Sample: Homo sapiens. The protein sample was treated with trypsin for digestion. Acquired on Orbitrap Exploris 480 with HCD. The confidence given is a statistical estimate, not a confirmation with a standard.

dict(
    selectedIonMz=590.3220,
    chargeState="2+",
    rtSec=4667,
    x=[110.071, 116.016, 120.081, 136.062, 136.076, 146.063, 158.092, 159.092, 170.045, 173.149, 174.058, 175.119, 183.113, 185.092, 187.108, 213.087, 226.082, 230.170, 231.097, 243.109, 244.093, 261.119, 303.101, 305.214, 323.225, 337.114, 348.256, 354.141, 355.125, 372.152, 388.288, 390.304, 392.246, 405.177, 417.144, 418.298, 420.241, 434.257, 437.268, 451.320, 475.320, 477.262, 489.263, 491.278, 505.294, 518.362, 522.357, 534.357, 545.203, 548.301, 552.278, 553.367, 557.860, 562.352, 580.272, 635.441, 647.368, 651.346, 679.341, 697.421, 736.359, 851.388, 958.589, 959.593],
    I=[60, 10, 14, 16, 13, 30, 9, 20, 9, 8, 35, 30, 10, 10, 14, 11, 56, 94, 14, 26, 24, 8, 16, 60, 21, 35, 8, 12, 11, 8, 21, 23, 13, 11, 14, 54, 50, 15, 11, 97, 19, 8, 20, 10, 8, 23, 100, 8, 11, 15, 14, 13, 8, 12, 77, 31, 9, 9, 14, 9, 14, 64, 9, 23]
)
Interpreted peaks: y1 +K[+304.2071] = 451.320 | y2 +A = 522.357 | y3 +L = 635.441 | b1 +[+42.0106]-M = 174.058 | b2 +E = 303.101 | b3 +N = 417.144 | b4 +Q = 545.203 | a1 = 146.063 | internal ENQ-H2O = 354.141 | internal ENQ = 372.152 | whole tag = 305.214
Top candidate: [+42.0106]-MENQLAK[+304.2071]
Chance of being right: 99%
Modifications: acetylation on the N-terminus and a TMTpro tag on K7
Error: +0.4 ppm
Share of listed intensity explained: 27%
Backbone bonds with an ion: 6 of 6
Source protein: Peroxisomal carnitine O-octanoyltransferase (CROT, Q9UKG9)
Taxon: Homo sapiens
Residues the ladder does not order: none